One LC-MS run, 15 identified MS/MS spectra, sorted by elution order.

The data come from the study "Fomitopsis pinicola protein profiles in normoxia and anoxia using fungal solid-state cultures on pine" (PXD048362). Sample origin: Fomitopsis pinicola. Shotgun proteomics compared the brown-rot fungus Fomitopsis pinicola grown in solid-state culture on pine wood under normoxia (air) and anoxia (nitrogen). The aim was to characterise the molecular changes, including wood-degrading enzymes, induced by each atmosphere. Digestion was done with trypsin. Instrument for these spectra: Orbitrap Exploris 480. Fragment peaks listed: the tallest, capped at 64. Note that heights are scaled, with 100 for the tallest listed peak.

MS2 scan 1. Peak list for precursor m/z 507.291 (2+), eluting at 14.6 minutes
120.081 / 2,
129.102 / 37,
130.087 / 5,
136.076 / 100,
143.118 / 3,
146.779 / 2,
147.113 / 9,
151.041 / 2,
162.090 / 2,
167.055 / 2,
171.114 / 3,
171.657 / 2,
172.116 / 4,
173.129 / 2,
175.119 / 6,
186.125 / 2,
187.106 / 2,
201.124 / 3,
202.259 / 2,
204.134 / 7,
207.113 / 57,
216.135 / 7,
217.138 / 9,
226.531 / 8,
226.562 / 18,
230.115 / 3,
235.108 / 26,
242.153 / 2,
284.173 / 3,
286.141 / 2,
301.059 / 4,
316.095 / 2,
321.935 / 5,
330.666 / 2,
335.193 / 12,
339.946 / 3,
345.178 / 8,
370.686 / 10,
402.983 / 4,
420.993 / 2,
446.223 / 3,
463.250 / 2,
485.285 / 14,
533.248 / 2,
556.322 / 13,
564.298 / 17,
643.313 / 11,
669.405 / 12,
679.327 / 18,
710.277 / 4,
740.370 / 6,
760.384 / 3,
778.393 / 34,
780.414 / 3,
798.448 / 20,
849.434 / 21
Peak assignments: 175.119 -> y1 +R; 485.285 -> y5; 556.322 -> y6 +A; 669.405 -> y7 +I; 798.448 -> y8 +E; 216.135 -> b2 +SK; 345.178 -> b3 +E
Interpretation: SKEIAPGVGR - 90%
Intensity explained: 14%
Order not fixed by the main ion series: S1-K2, P6-G9
Likely also present: YAVDTQSTK, 2+, precursor 506.75. Ions: 147.113 -> y1; 235.108 -> b2; 335.193 -> y3; 463.250 -> y4; 564.298 -> y5; 679.327 -> y6; 778.393 -> y7; 849.434 -> y8

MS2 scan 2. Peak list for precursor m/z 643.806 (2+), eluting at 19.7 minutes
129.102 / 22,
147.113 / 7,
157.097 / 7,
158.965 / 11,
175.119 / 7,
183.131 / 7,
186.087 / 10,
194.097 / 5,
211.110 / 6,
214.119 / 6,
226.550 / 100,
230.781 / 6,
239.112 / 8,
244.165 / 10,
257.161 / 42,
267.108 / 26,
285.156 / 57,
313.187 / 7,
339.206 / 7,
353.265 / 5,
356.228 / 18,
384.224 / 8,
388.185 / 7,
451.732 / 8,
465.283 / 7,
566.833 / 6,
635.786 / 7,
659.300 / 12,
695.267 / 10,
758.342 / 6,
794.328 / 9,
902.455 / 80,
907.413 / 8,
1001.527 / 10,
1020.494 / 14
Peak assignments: 147.113 -> y1 +K; 695.267 -> y6; 794.328 -> y7 +V; 907.413 -> y8 +I; 1020.494 -> y9 +L; 267.108 -> b2 +HE; 129.102 -> y1-H2O; 239.112 -> a2
Interpretation: HELIVSC(cam)GEDK - 90%
Intensity explained: 18%
Order not fixed by the main ion series: H1-E2, S6-D10
Likely also present: AGGVVPSSTGSAAPK, 2+, precursor 643.34. Ions: 186.087 -> b3; 244.165 -> y2; 285.156 -> b4; 384.224 -> b5; 902.455 -> y10; 1001.527 -> y11

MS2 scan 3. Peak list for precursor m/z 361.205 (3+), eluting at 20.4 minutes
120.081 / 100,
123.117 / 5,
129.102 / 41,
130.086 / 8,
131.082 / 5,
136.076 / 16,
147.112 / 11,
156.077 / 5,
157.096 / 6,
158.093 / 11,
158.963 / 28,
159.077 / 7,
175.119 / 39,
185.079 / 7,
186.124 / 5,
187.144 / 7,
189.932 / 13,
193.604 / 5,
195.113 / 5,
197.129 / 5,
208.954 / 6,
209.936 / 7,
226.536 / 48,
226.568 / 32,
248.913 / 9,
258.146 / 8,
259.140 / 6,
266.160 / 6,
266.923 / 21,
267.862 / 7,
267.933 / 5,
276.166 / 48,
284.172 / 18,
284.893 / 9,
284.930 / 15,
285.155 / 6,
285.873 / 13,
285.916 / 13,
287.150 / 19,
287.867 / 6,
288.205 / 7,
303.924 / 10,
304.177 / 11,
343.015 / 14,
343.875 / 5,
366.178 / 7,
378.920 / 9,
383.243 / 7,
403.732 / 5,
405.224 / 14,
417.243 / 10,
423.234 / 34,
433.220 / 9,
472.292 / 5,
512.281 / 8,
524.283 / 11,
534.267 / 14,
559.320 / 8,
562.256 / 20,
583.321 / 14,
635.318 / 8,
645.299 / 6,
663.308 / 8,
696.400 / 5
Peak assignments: 147.112 -> y1 +K; 284.172 -> y2 +H; 383.243 -> y3 +V; 512.281 -> y4 +E; 583.321 -> y5 +A; 696.400 -> y6 +L; 159.077 -> b2 +TG; 258.146 -> b3 +V; 129.102 -> y1-H2O; 130.086 -> y1-NH3; 266.160 -> y2-H2O; 403.732 -> y7-H2O^2+; 131.082 -> a2
Interpretation: TGVQLAEVHK - 90%
Intensity explained: 16%
Order not fixed by the main ion series: T1-G2

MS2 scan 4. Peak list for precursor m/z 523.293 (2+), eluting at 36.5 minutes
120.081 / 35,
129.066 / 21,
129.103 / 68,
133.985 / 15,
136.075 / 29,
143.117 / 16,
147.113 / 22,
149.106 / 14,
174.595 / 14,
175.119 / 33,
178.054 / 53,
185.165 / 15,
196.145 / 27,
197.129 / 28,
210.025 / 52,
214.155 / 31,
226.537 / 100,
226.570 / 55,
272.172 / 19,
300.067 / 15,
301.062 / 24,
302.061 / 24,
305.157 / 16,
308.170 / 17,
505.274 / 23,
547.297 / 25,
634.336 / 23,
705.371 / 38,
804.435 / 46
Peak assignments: 175.119 -> y1 +R; 547.297 -> y4 +PQF; 634.336 -> y5 +S; 705.371 -> y6 +A; 804.435 -> y7 +V; 305.157 -> y2-NH3; 214.155 -> a2; 120.081 -> immonium F
Interpretation: QIVASPQFR - 99%
Intensity explained: 28%
Order not fixed by the main ion series: Q1-I2, P6-F8

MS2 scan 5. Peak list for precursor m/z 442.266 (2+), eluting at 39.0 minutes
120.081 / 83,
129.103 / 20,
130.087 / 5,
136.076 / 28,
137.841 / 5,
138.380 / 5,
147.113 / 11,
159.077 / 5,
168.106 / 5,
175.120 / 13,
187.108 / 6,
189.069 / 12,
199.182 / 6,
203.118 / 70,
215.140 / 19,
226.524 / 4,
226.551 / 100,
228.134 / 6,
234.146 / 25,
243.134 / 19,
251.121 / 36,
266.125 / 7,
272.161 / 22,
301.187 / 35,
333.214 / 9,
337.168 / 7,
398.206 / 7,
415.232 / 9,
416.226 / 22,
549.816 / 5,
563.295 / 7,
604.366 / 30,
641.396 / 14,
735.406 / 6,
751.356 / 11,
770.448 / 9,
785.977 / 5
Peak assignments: 147.113 -> y1 +K; 301.187 -> y3 +PG; 415.232 -> y4 +N; 641.396 -> y6 +LI; 770.448 -> y7 +E; 243.134 -> b2 +IE; 129.103 -> y1-H2O; 130.087 -> y1-NH3; 187.108 -> y2-NH3; 398.206 -> y4-NH3; 215.140 -> a2
Interpretation: IELINPGK - 99%
Intensity explained: 23%
Order not fixed by the main ion series: P6-G7

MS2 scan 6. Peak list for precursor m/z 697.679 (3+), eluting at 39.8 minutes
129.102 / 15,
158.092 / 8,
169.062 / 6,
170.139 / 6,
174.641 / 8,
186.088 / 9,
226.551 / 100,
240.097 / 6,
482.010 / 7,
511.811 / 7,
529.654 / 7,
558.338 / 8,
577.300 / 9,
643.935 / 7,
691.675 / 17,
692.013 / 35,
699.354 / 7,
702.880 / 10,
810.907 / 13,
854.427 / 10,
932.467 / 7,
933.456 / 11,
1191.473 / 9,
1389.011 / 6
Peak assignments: 558.338 -> y5; 702.880 -> y12^2+; 810.907 -> y14^2+ +TD; 854.427 -> y15^2+ +S; 933.456 -> y17^2+ +GT; 158.092 -> y1-NH3; 691.675 -> prec-H2O^3+; 692.013 -> prec-NH3^3+
Interpretation: QPGTSTDNDRANYLLAQAR - 90%
Intensity explained: 34%
Order not fixed by the main ion series: Q1-P2, G3-T4, T6-D7, N8-L14, L15-R19

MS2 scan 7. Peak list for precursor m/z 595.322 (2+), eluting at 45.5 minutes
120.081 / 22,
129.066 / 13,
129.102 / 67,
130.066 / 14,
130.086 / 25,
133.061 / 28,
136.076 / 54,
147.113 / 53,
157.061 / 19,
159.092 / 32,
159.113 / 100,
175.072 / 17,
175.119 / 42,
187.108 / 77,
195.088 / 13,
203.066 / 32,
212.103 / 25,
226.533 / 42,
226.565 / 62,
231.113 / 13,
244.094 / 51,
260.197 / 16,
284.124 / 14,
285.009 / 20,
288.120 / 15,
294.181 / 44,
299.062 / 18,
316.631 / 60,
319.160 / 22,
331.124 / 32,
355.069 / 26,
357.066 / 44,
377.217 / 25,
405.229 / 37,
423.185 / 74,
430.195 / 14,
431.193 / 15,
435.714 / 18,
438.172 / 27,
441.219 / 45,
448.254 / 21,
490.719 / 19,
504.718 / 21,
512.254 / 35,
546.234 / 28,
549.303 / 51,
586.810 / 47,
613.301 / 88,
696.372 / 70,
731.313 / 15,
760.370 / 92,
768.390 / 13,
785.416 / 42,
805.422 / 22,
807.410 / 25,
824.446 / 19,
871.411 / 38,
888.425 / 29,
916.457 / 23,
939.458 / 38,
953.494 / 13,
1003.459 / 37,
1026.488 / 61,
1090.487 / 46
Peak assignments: 175.119 -> y1 +R; 405.229 -> y3 +MV; 805.422 -> y7; 785.416 -> b7; 916.457 -> b8 +M; 768.390 -> b7-NH3; 586.810 -> prec-NH3^2+
Interpretation: RIDALTDMVR - 90%
Intensity explained: 10%
Order not fixed by the main ion series: R1-D3, A4-D7
Likely also present: VSDQFTAM(ox)FK, 2+, precursor 595.28. Ions: 147.113 -> y1; 187.108 -> b2; 294.181 -> y2; 430.195 -> b4; 441.219 -> y3; 512.254 -> y4; 613.301 -> y5; 760.370 -> y6; 888.425 -> y7; 1003.459 -> y8; 1090.487 -> y9

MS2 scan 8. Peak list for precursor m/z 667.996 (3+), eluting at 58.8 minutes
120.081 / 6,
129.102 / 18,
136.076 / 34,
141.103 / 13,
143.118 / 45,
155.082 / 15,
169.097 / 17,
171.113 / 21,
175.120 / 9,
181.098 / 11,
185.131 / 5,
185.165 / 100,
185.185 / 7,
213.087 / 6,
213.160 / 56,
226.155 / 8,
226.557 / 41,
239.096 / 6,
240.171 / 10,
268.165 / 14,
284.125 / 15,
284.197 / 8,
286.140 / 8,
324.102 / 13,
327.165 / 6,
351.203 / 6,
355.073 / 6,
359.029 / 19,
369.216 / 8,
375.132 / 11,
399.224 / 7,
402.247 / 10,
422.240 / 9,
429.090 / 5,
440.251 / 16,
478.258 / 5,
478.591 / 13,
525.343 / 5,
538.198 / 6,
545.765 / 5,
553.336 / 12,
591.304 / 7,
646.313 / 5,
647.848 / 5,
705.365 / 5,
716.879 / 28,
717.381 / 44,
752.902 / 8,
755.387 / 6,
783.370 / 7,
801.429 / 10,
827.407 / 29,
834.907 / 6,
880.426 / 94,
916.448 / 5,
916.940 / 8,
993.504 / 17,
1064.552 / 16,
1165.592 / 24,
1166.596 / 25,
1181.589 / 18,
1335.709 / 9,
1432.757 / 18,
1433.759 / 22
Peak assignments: 827.407 -> y7; 1181.589 -> y10 +PKE; 591.304 -> y10^2+; 647.848 -> y11^2+ +L; 705.365 -> y12^2+ +D; 834.907 -> y14^2+ +C(cam)V; 916.448 -> y15^2+ +Y; 171.113 -> b2 +AV; 129.102 -> y1-H2O; 143.118 -> a2; 136.076 -> immonium Y
Interpretation: AVYC(cam)VDLPKEPGPEWNK - 90%
Intensity explained: 18%
Order not fixed by the main ion series: A1-V2, C4-V5, P8-E10, P11-K17
Likely also present: LVADPAPGITALPHEDNLR, 3+, precursor 667.03. Ions: 175.120 -> y1; 213.160 -> b2; 284.197 -> b3; 399.224 -> b4; 402.247 -> y3; 646.313 -> y5; 880.426 -> y7; 1064.552 -> y9; 1335.709 -> y12; 1432.757 -> y13

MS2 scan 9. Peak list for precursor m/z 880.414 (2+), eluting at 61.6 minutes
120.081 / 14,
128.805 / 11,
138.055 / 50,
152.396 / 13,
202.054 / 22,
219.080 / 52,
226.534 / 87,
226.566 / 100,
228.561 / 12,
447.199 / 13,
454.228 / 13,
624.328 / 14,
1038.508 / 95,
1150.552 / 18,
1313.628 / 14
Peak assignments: 454.228 -> y4; 624.328 -> y6 +GL; 1038.508 -> y10; 1313.628 -> y12 +FQ; 219.080 -> b2 +AM(ox); 447.199 -> b4 +ID; 120.081 -> immonium F
Interpretation: AM(ox)IDFQPESTGLGSYK - 90%
Intensity explained: 41%
Order not fixed by the main ion series: A1-M2, I3-D4, F5-Q6, P7-T10, G11-L12, G13-K16

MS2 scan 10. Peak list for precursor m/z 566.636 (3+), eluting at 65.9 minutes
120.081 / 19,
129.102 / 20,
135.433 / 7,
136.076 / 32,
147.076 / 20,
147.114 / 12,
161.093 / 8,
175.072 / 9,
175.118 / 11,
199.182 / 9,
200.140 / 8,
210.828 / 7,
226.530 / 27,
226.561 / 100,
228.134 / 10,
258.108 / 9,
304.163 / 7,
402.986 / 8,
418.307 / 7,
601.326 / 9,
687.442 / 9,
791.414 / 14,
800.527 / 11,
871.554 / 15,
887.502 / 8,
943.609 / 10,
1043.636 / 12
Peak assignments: 147.114 -> y1 +K; 687.442 -> y6; 800.527 -> y7 +I; 871.554 -> y8 +A; 1043.636 -> y10 +TA; 175.072 -> b2 +SS; 129.102 -> y1-H2O; 200.140 -> y2-H2O; 258.108 -> b3-H2O; 147.076 -> a2; 136.076 -> immonium Y
Interpretation: SSTSEYTAAIIDKLAK - 90%
Intensity explained: 37%
Order not fixed by the main ion series: T3-Y6, T7-A8, I11-A15

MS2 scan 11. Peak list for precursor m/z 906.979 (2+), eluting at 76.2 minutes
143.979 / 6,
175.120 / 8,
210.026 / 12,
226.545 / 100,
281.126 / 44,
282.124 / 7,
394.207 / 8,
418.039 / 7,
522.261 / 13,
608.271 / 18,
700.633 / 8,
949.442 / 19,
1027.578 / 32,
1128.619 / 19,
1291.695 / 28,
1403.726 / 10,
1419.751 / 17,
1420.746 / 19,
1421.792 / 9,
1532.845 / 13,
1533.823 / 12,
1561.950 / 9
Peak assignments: 175.120 -> y1 +R; 1027.578 -> y9; 1128.619 -> y10 +T; 1291.695 -> y11 +Y; 1419.751 -> y12 +Q; 1532.845 -> y13 +L; 281.126 -> b2 +(ac)-TH; 394.207 -> b3 +L; 522.261 -> b4 +Q; 1420.746 -> y12 isotope
Interpretation: (ac)-THLQYTPVEEIATIR - 90%
Intensity explained: 48%
Order not fixed by the main ion series: T1-H2, P7-I14

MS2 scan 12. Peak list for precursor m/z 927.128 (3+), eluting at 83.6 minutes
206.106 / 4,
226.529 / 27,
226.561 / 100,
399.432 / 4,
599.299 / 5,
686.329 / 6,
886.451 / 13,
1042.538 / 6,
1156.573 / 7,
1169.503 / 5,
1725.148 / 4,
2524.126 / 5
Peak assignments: 599.299 -> y4; 686.329 -> y5 +S; 886.451 -> y7 +SI; 1042.538 -> y9 +GV; 1156.573 -> y10 +N; 1169.503 -> b11
Interpretation: TVGHPVETSC(cam)TILDLNGVSISNFYR - 90%
Intensity explained: 23%
Order not fixed by the main ion series: T1-T11, I12-L15, G17-V18, S19-I20, N22-R25

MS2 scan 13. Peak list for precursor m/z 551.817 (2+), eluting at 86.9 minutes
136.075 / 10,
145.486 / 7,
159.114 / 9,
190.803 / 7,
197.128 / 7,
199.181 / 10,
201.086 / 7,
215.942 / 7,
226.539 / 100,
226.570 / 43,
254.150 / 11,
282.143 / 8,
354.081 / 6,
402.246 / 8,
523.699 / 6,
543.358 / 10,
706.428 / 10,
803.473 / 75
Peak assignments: 543.358 -> y5; 803.473 -> y7 +PY; 201.086 -> b2 +(ac)-AS; 282.143 -> b3-H2O; 136.075 -> immonium Y
Interpretation: (ac)-ASVPYAALIR - 90%
Intensity explained: 32%
Order not fixed by the main ion series: A1-S2, P4-Y5, A6-R10

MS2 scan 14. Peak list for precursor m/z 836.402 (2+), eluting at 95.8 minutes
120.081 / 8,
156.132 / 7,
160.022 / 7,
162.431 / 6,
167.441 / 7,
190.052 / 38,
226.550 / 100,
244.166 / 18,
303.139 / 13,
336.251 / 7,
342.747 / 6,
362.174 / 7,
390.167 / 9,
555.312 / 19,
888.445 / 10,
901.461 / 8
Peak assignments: 244.166 -> y2 +PK; 555.312 -> y5 +PVD; 901.461 -> y9; 190.052 -> b1 +(ac)-M(ox); 303.139 -> b2 +L; 390.167 -> b3 +S; 362.174 -> a3; 120.081 -> immonium F
Interpretation: (ac)-M(ox)LSSFFSTSAPVDPK - 90%
Intensity explained: 44%
Order not fixed by the main ion series: S4-F6, S7-A10, P11-D13, P14-K15

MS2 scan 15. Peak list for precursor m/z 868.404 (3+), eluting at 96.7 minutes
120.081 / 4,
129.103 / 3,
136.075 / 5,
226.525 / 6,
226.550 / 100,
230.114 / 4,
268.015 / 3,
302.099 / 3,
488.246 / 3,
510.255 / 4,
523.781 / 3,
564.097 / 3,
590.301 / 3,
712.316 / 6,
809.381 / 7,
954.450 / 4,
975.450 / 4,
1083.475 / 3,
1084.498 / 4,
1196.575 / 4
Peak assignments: 510.255 -> y4; 712.316 -> y6 +SD; 954.450 -> y8 +EL; 1083.475 -> y9 +E; 1196.575 -> y10 +L; 809.381 -> b7; 129.103 -> y1-H2O; 975.450 -> b9-H2O; 302.099 -> int(ADD); 136.075 -> immonium Y
Interpretation: DNIHTIDPSLADDLEELSDAYEK - 90%
Intensity explained: 24%
Order not fixed by the main ion series: D1-D7, P8-D13, E16-L17, S18-D19, A20-K23